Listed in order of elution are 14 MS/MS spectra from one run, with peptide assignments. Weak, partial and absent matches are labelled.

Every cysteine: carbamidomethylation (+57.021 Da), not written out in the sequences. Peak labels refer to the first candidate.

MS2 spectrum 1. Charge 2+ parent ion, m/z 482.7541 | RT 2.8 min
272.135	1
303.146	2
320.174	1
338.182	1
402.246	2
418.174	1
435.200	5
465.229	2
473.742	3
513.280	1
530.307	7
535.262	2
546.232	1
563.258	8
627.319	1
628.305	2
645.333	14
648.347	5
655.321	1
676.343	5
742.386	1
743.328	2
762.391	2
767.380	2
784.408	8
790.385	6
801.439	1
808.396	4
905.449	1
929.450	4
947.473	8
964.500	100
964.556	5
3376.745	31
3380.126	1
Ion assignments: 272.14 = y(2)-17 | 303.15 = b(2)-17 | 320.17 = b(2) | 402.25 = y(3) | 418.17 = b(3)-17 | 435.20 = b(3) | 473.74 = parent-18(2+) | 513.28 = y(4)-17 | 530.31 = y(4) | 535.26 = a(4) | 546.23 = b(4)-17 | 563.26 = b(4) | 627.32 = y(5)-18 | 628.31 = y(5)-17 | 645.33 = y(5) | 648.35 = a(5) | 676.34 = b(5) | 762.39 = a(6) | 784.41 = y(6)-17 | 790.39 = b(6) | 801.44 = y(6) | 964.50 = parent
Possible sequences:
  YRDQINR (prob. 99%)
Calculated monoisotopic mass: 963.4886 Da
Explained intensity: 74%
Order not shown by the fragments: none

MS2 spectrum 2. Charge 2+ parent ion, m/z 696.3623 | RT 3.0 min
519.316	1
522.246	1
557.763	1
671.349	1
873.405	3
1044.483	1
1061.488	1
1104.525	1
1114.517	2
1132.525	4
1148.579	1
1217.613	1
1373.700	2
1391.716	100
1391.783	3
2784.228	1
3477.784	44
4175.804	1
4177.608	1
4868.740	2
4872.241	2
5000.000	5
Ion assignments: 519.32 = y(5) | 671.35 = b(6) | 873.41 = b(8) | 1148.58 = y(11) | 1391.72 = parent
Possible sequences:
  SRPTTQSDSSVVK (prob. 90%)
Calculated monoisotopic mass: 1390.7052 Da
Explained intensity: 59%
Order not shown by the fragments: S1-R2, P3-Q6, S7-D8, S9-K13

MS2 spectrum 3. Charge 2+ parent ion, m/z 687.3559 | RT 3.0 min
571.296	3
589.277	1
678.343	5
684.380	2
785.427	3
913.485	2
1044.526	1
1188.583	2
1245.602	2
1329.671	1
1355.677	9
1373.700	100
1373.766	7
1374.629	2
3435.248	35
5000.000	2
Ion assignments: 571.30 = y(5) | 589.28 = b(6) | 678.34 = parent-18(2+) | 684.38 = y(6) | 785.43 = y(7) | 913.49 = y(8) | 1044.53 = y(9) | 1188.58 = y(11) | 1245.60 = y(12) | 1373.70 = parent
Possible sequences:
  KGGSMQTISATHR (prob. 90%)
Calculated monoisotopic mass: 1372.6881 Da
Explained intensity: 68%
Order not shown by the fragments: G3-S4, S9-R13

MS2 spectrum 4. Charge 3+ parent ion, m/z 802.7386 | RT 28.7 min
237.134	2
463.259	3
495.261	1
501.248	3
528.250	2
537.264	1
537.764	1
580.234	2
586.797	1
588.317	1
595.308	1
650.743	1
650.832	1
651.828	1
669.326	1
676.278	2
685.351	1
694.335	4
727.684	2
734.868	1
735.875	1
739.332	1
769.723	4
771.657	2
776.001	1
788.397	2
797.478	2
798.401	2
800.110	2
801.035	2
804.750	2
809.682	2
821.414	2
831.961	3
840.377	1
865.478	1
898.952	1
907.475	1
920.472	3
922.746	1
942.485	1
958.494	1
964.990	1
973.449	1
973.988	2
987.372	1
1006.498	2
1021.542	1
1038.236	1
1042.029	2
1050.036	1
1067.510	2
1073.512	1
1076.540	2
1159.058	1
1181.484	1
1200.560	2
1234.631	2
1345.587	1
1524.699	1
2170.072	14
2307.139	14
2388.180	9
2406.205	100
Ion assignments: 237.13 = b(2) | 463.26 = y(4) | 528.25 = b(10)-18(2+) | 537.26 = b(10)(2+) | 537.76 = b(10)(2+) 13C | 586.80 = b(11)(2+) | 650.83 = b(12)(2+) | 694.34 = b(13)(2+) | 734.87 = b(14)-18(2+) | 735.88 = y(13)(2+) | 769.72 = y(21)(3+) | 821.41 = y(7) | 898.95 = b(17)-18(2+) | 920.47 = y(8) | 942.49 = y(17)(2+) | 1006.50 = y(18)(2+) | 1042.03 = y(19)(2+) | 1073.51 = b(10) | 1076.54 = y(20)-18(2+) | 1234.63 = y(11) | 2170.07 = y(20) | 2307.14 = y(21) | 2406.21 = parent
Possible sequences:
  VHSAQAENVHVQSVVQTETQSK (prob. 99%)
Calculated monoisotopic mass: 2405.1935 Da
Explained intensity: 71%
Order not shown by the fragments: A6-V9, Q16-E18, T19-K22

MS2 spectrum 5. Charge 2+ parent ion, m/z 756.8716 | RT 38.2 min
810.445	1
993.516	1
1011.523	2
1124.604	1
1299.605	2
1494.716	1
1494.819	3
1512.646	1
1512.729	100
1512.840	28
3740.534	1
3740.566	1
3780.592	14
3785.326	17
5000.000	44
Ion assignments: 1299.61 = y(11) | 1512.73 = parent
Possible sequences:
  GRPTEAYFVMADR (prob. 60%)

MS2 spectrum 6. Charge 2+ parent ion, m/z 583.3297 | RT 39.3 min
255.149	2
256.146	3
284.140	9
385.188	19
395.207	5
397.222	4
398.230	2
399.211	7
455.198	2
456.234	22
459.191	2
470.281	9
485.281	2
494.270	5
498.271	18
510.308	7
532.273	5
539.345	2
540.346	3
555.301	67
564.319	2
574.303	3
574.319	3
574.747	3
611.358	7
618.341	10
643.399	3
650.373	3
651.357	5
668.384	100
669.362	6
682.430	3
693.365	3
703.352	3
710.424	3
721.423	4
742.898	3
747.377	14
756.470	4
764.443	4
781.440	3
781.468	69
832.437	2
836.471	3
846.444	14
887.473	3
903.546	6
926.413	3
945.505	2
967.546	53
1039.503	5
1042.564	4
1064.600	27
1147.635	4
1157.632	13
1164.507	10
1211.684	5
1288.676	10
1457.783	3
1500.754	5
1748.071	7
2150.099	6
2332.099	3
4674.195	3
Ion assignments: 256.15 = internal-PW-28 | 284.14 = internal-PW | 385.19 = b(3) | 397.22 = internal-PWL | 399.21 = y(3) | 456.23 = y(4) | 498.27 = b(4) | 510.31 = internal-PWLI | 555.30 = y(5) | 574.32 = parent-18(2+) | 611.36 = b(5) | 650.37 = y(6)-18 | 651.36 = y(6)-17 | 668.38 = y(6) | 682.43 = a(6) | 710.42 = b(6) | 764.44 = y(7)-17 | 781.47 = y(7) | 836.47 = b(8)-18 | 967.55 = y(8) | 1064.60 = y(9)
Possible sequences:
  TPWLIVGSHR (prob. 99%)
Calculated monoisotopic mass: 1164.6404 Da
Explained intensity: 68%
Order not shown by the fragments: S8-R10

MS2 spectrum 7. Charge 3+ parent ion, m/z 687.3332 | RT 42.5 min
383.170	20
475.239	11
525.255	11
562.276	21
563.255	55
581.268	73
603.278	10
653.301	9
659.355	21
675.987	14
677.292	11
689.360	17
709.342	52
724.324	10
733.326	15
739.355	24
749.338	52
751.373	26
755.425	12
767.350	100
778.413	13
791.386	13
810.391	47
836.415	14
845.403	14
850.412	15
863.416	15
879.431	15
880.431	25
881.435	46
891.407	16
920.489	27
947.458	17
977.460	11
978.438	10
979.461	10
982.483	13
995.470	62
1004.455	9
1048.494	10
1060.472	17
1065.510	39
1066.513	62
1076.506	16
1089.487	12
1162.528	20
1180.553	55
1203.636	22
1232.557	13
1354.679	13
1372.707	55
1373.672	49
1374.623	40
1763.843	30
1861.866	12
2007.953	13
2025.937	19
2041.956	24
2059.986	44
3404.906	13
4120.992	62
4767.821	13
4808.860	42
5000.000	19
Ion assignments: 383.17 = b(4) | 475.24 = y(3) | 562.28 = y(4) | 563.26 = b(6)-18 | 581.27 = b(6) | 709.34 = y(5) | 739.36 = a(7) | 749.34 = b(7)-18 | 767.35 = b(7) | 810.39 = y(6) | 863.42 = y(7)-18 | 880.43 = b(8) | 881.44 = y(7) | 977.46 = b(9)-17 | 978.44 = y(8)-17 | 995.47 = y(8) | 1048.49 = b(10)-17 | 1065.51 = b(10) | 1066.51 = y(9) | 1162.53 = b(11)-17 | 1180.55 = y(10) | 2059.99 = parent
Possible sequences:
  HSASPTWLNANATFSHYR (prob. 99%)
Calculated monoisotopic mass: 2058.9660 Da
Explained intensity: 51%
Order not shown by the fragments: H1-S4, P5-T6, H16-R18

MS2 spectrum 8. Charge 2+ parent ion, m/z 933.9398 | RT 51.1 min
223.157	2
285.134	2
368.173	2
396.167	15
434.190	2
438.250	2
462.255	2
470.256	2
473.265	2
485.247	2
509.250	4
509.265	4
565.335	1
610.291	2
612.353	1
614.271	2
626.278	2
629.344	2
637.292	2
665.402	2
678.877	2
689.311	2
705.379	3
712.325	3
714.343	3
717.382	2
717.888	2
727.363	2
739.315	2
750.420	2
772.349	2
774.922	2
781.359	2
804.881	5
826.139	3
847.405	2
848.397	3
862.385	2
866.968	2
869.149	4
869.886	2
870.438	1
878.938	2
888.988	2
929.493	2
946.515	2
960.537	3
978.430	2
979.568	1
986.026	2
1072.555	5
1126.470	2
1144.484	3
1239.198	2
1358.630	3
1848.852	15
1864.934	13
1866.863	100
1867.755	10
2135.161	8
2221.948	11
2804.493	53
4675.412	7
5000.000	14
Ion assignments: 368.17 = a(3) | 396.17 = b(3) | 462.26 = y(4) | 509.25 = b(4) | 610.29 = b(5) | 705.38 = b(6)-18 | 714.34 = y(6) | 804.88 = y(14)(2+) | 1126.47 = y(10)-18 | 1144.48 = y(10) | 1358.63 = y(12) | 1866.86 = parent
Possible sequences:
  [Gln->pyro-Glu]-QFHITLSNNDDHSLDK (prob. 90%)
Calculated monoisotopic mass: 1865.8544 Da
Explained intensity: 39%
Order not shown by the fragments: Q1-F2, S7-D10, D11-H12, S13-K16

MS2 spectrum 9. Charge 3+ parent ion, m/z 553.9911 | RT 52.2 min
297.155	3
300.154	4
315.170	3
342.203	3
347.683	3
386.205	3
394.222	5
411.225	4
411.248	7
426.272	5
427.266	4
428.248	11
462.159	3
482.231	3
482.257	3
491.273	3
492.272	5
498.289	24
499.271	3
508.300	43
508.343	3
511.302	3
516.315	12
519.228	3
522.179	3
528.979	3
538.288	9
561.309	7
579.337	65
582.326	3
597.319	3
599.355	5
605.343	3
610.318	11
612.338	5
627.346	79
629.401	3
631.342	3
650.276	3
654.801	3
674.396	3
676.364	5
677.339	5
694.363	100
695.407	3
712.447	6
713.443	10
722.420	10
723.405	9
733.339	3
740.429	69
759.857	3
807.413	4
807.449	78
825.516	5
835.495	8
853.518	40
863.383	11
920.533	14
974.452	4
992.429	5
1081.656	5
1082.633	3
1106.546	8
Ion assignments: 297.16 = b(3)-18 | 300.15 = internal-GEI | 315.17 = b(3) | 342.20 = internal-LID | 347.68 = y(6)(2+) | 394.22 = y(3)-17 | 411.23 = b(4)-17 | 411.25 = y(3) | 426.27 = internal-IAQL | 427.27 = b(8)(2+) | 428.25 = b(4) | 482.26 = b(5)-17 | 491.27 = y(4)-17 | 508.30 = y(4) | 579.34 = y(5) | 599.36 = a(6) | 610.32 = b(6)-17 | 627.35 = b(6) | 676.36 = y(6)-18 | 677.34 = y(6)-17 | 694.36 = y(6) | 722.42 = b(7)-18 | 723.41 = b(7)-17 | 740.43 = b(7) | 807.45 = y(7) | 825.52 = a(8) | 835.50 = b(8)-18 | 853.52 = b(8) | 920.53 = y(8)
Possible sequences:
  KGEIAQLLIDAPHVR (prob. 99%)
Calculated monoisotopic mass: 1658.9468 Da
Explained intensity: 77%
Order not shown by the fragments: K1-E3, A5-Q6, H13-R15

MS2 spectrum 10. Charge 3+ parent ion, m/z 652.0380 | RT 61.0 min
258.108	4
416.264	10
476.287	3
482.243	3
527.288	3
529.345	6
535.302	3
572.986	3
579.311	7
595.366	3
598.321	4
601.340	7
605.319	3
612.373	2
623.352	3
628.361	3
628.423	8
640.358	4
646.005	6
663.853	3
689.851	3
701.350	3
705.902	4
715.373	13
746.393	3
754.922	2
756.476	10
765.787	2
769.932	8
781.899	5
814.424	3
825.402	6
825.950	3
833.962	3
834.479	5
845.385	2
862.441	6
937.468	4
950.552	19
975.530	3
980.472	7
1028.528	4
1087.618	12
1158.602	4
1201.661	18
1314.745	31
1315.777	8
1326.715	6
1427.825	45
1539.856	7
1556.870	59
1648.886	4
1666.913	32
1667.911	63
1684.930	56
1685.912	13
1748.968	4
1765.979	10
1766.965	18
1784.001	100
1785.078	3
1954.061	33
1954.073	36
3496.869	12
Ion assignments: 258.11 = internal-QE | 416.26 = y(4) | 527.29 = b(5) | 529.35 = y(5) | 601.34 = y(11)(2+) | 612.37 = a(6) | 623.35 = b(6)-17 | 628.36 = y(17)(3+) | 628.42 = y(6) | 640.36 = b(6) | 663.85 = b(12)(2+) | 705.90 = y(13)-17(2+) | 756.48 = y(7) | 769.93 = b(14)(2+) | 833.96 = y(15)-18(2+) | 950.55 = y(9) | 1087.62 = y(10) | 1201.66 = y(11) | 1314.75 = y(12) | 1326.72 = b(12) | 1427.83 = y(13) | 1539.86 = y(14)-17 | 1556.87 = y(14) | 1666.91 = y(15)-18 | 1667.91 = y(15)-17 | 1684.93 = y(15) | 1765.98 = y(16)-18 | 1766.97 = y(16)-17 | 1784.00 = y(16)
Possible sequences:
  AVVQELINHGHQVLGLAR (prob. 99%)
Calculated monoisotopic mass: 1953.0908 Da
Explained intensity: 71%
Order not shown by the fragments: G10-H11, G15-R18
Probable co-eluting peptide: GVHVWYTHLFPSDQLR [z=3] - 579.31 = b(5) | 715.37 = y(6) | 862.44 = y(7) | 975.53 = y(8) | 980.47 = b(8)

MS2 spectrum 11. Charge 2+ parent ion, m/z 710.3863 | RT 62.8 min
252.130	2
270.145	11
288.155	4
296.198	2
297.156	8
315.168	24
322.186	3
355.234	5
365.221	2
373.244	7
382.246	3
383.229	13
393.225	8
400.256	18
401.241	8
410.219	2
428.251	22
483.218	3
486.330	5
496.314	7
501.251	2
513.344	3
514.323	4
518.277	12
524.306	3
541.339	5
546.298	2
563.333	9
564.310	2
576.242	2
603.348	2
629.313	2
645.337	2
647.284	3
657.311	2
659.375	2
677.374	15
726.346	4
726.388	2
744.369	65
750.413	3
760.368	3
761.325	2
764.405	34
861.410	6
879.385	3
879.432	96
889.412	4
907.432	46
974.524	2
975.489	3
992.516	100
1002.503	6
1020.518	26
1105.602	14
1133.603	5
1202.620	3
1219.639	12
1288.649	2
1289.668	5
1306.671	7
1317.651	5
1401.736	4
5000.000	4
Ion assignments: 297.16 = b(3)-18 | 315.17 = b(3) | 322.19 = y(2) | 393.23 = y(3) | 400.26 = a(4) | 428.25 = b(4) | 513.34 = a(5) | 524.31 = b(5)-17 | 541.34 = b(5) | 546.30 = y(5)-17 | 563.33 = y(5) | 677.37 = y(6) | 764.41 = y(7) | 879.43 = y(8) | 975.49 = y(9)-17 | 992.52 = y(9) | 1105.60 = y(10) | 1202.62 = y(11)-17 | 1219.64 = y(11) | 1306.67 = y(12)
Possible sequences:
  LSNIIDSNGLAFR (prob. 99%)
Calculated monoisotopic mass: 1418.7518 Da
Explained intensity: 56%
Order not shown by the fragments: G9-L10, F12-R13

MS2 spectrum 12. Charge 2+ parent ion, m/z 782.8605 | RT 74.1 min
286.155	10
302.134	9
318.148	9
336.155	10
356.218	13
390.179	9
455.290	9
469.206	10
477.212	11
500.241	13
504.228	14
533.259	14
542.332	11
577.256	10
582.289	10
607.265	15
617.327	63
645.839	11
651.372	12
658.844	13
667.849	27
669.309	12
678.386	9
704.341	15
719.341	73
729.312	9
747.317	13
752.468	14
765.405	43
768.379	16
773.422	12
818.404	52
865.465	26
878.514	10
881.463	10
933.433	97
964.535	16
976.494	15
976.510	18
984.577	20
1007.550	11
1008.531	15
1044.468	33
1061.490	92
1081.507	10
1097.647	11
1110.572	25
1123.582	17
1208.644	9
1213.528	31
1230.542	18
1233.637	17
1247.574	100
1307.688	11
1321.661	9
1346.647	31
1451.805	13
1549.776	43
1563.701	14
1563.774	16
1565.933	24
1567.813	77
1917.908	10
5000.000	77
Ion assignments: 318.15 = b(3) | 504.23 = b(4) | 533.26 = y(5) | 719.34 = y(6) | 729.31 = b(6)-18 | 747.32 = b(6) | 818.40 = y(7) | 933.43 = y(8) | 1044.47 = y(9)-17 | 1061.49 = y(9) | 1230.54 = y(10)-17 | 1247.57 = y(10) | 1346.65 = y(11)
Possible sequences:
  SMVWQDVWDDGVK (prob. 99%)
Calculated monoisotopic mass: 1563.7028 Da
Explained intensity: 37%
Order not shown by the fragments: S1-M2, D9-K13

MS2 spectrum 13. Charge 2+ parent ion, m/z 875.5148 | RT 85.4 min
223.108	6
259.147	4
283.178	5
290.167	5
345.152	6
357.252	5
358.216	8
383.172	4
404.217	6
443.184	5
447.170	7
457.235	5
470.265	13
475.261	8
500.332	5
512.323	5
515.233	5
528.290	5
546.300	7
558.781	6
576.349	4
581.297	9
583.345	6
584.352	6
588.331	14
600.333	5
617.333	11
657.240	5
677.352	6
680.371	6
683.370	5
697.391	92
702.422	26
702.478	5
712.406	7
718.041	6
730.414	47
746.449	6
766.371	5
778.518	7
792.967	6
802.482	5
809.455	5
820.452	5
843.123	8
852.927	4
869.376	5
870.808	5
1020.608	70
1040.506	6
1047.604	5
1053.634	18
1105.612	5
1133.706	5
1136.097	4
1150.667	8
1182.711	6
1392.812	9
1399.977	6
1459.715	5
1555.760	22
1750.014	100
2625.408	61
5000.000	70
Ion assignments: 358.22 = b(3) | 404.22 = y(3) | 470.27 = internal-PITSA | 528.29 = b(5)-18 | 546.30 = b(5) | 583.35 = internal-PITSAI | 600.33 = y(5) | 617.33 = b(6) | 680.37 = y(6)-17 | 697.39 = y(6) | 702.42 = a(7) | 712.41 = b(7)-18 | 730.41 = b(7) | 792.97 = y(15)-18(2+) | 809.46 = b(8)-18 | 1020.61 = y(9) | 1053.63 = b(10) | 1133.71 = y(10) | 1150.67 = b(11) | 1392.81 = y(13) | 1750.01 = parent
Possible sequences:
  FPITSAIPLLPPVEQK (prob. 90%)
Calculated monoisotopic mass: 1749.0077 Da
Explained intensity: 54%
Order not shown by the fragments: F1-I3, T4-S5, P8-L10, P12-V13, E14-K16

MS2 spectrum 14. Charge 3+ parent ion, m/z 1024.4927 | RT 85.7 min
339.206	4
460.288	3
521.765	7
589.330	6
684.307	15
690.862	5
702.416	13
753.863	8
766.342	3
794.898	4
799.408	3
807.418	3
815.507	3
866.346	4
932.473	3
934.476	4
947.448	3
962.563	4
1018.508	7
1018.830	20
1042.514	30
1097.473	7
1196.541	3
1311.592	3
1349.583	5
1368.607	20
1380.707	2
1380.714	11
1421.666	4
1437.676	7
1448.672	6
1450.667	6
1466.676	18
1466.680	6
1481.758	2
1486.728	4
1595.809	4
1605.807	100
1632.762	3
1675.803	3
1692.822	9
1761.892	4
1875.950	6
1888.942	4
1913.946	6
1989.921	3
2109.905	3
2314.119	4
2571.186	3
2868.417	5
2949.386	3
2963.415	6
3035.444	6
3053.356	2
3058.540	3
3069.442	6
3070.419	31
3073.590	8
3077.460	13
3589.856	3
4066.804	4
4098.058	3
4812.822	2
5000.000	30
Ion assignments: 460.29 = y(4) | 589.33 = y(5) | 702.42 = y(6) | 815.51 = y(7) | 962.56 = y(8) | 1018.51 = parent-18(3+) | 1018.83 = parent-17(3+) | 1097.47 = b(10) | 1196.54 = b(11) | 1349.58 = b(13)-18 | 1448.67 = b(14)-18 | 1466.68 = b(14) | 1486.73 = y(27)(2+) | 1632.76 = b(16)-18 | 1875.95 = y(17)
Possible sequences:
  VASIMCSYNAVNGVPSCGNKFILETIAR (prob. 90%)
Calculated monoisotopic mass: 3070.5038 Da
Explained intensity: 20%
Order not shown by the fragments: A2-A10, N12-V14, P15-K20, T25-R28

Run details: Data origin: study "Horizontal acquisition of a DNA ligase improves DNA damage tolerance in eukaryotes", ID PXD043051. Species sampled: Adineta vaga. Recorded for this sample: material: whole animal soluble protein extract. The digestion used trypsin. The instrument in this experiment was timsTOF Pro.